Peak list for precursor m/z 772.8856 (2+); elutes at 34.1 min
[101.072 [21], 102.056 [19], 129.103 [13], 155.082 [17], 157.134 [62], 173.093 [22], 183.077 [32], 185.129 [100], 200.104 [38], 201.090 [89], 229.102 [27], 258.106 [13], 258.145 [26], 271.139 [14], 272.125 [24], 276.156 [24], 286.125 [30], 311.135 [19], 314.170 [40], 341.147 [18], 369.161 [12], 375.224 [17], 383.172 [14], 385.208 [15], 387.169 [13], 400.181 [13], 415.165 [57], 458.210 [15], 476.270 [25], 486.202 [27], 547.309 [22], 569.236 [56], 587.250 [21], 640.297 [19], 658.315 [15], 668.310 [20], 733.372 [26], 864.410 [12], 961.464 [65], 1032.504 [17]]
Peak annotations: 276.16 (y2+ +EK), 375.22 (y3+ +V), 476.27 (y4+ +T), 547.31 (y5+ +A), 733.37 (y7+ +GE), 864.41 (y8+ +M), 961.46 (y9+ +P), 1032.50 (y10+ +A), 185.13 (b2+ +LA), 314.17 (b3+ +E), 385.21 (b4+ +A), 129.10 (y1-H2O+), 258.15 (y2-H2O+), 157.13 (a2+), 258.11 (internal-GEA), 271.14 (internal-AQA), 272.13 (internal-AEA), 400.18 (internal-AEAQ), 415.17 (internal-PMGE), 486.20 (internal-PMGEA), 587.25 (internal-PMGEAT), 101.07 (immonium Q), 102.06 (immonium E)
Best match: LAEAQAPMGEATVEK
Confidence in the match: 99%
Other contenders: -
PTMs: none
Calculated monoisotopic mass: 1543.7552 Da
Bond coverage: 11 of 14
Source protein: Detergent sensitivity rescuer dtsR2 (Cgl0707, Q8NSG8)
Location: 24-38
Taxon: Corynebacterium glutamicum
Measured neutral mass: 1543.757 Da
Residues the ladder does not order: L1-A2, G9-E10, E14-K15

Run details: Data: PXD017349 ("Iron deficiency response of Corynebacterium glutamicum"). Taxon: Corynebacterium glutamicum ATCC 13032. Sample details: strain: ATCC 13032; genotype: wild type; material: cells; medium: glucose minimal medium; time: late exponential phase; treatment: regular iron; dose: 36 µM iron. Digestion was done with trypsin. Mass spectrometer: TripleTOF 6600.